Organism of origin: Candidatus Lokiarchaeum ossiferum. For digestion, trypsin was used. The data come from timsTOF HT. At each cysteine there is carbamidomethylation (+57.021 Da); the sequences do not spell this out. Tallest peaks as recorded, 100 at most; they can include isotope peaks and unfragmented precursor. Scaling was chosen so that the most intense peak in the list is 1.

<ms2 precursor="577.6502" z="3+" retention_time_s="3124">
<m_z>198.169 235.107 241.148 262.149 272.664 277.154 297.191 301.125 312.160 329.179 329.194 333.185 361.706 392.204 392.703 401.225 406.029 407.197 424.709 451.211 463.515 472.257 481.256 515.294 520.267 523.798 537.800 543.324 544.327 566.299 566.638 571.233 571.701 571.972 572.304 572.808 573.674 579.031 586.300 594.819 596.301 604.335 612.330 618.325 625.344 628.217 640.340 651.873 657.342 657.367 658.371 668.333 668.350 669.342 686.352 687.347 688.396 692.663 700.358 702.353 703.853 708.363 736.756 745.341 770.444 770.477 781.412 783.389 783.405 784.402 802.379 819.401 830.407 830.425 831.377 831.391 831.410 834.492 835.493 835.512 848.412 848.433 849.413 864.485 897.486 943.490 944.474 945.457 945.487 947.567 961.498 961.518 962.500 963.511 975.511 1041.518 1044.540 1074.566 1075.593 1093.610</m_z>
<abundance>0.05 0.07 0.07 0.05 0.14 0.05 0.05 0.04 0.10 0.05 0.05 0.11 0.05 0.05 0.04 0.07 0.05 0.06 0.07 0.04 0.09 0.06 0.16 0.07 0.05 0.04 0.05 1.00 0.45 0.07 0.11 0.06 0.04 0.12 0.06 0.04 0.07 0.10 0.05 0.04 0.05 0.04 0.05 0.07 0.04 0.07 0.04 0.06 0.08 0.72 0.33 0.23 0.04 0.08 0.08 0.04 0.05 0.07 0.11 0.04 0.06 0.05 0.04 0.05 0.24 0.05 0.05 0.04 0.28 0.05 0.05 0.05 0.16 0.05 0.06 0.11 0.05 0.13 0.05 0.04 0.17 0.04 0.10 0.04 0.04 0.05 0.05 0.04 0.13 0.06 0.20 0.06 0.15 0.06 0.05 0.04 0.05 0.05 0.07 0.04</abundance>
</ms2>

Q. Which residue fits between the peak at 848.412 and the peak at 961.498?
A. Observed 113.086, residue mass 113.084, matched to leucine or isoleucine (L/I).

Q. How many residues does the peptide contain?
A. 15 residues.

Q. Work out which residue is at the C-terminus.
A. Arginine, written R.

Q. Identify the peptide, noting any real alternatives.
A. QKEDISFLLNPIASR 99%

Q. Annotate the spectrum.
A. internal SF 235.107; y2 262.149; y6^2 329.194; y3 333.185; b7^2 424.709; b8-H2O^2 472.257; b8^2 481.256; b9^2 537.800; y5 543.324; y5 iso1 544.327; parent-NH3^3 571.972; parent-NH3^3 iso1 572.304; b10-NH3^2 586.300; b10^2 594.819; b5-H2O 596.301; y6-NH3 640.340; y6 657.367; y6 iso1 658.371; y7 770.444; b7-H2O 830.407; b7-NH3 831.391; b7 848.412; b7 iso1 849.413; b8-H2O 943.490; b8-NH3 944.474; b8 961.498; b8 iso1 962.500; b8 iso2 963.511; b9 1074.566

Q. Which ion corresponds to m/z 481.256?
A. Ion: b8^2. m/z: 481.256. Corresponds to the first 8 residues (QKEDISFL), charge 2+.

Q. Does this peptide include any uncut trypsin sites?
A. Cleavage was missed after K2, for a total of 1.

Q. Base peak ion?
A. That peak, m/z 543.324, is y5: the last 5 residues (PIASR), charge 1+.